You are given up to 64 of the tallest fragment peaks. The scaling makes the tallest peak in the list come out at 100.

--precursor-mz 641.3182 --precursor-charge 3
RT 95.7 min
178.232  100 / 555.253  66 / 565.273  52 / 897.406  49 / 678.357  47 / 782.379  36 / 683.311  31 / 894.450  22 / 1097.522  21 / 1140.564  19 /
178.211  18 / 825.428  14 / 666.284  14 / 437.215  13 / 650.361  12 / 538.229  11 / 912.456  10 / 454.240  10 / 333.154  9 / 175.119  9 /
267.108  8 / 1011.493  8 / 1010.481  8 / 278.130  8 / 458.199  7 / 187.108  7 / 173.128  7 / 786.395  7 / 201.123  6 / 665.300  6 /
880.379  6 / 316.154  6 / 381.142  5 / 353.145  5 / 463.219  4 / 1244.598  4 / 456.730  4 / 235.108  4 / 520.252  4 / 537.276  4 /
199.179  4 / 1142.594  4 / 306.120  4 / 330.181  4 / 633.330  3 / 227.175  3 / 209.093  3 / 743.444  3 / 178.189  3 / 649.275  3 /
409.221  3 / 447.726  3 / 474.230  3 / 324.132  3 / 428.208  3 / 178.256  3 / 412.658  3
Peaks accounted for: y1 +R = 175.119; y4 +N[-17.0265]GE = 458.199; y5 +P = 555.253; y5^2 = 278.130; y6 +Q = 683.311; y7 +V = 782.379; y8 +D = 897.406; y9 +I = 1010.481; y10 +S = 1097.522; y11 +F = 1244.598; b2 +HE = 267.108; b3 +G = 324.132; b4 +L = 437.215; b5 +Q = 565.273; b6 +I = 678.357; b7 +F = 825.428; b8 +S = 912.456; b8^2 = 456.730; b10 +ID = 1140.564; y5-NH3 = 538.229; y6-H2O = 665.300; y6-NH3 = 666.284; y6-H2O^2 = 333.154; y8-NH3 = 880.379; b3-H2O = 306.120; b8-H2O = 894.450; b8-H2O^2 = 447.726; a4 = 409.221; a5 = 537.276; a6 = 650.361; int. SI-CO = 173.128; int. SI = 201.123; int. FS = 235.108; int. PN[-17.0265]GE = 381.142; int. FSID = 463.219; y9 iso1 = 1011.493
First choice: HEGLQIFSIDVQPN[-17.0265]GER [0.70]
Precursor neutral mass: 1920.933 Da

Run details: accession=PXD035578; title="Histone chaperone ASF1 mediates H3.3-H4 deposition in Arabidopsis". Species: Arabidopsis thaliana. Co-immunoprecipitation of epitope-tagged ASF1 from young inflorescences; urea digestion with Lys-C and trypsin; C18 desalting; 140 min nano-LC gradient on an in-house ReproSil C18 column; Orbitrap Fusion/Lumos MS/MS. Conditions of this sample: strain: Col-0; method: IP-MS, 140 min gradient, Orbitrap. Digestion protease: trypsin. Peptide fragmentation: HCD.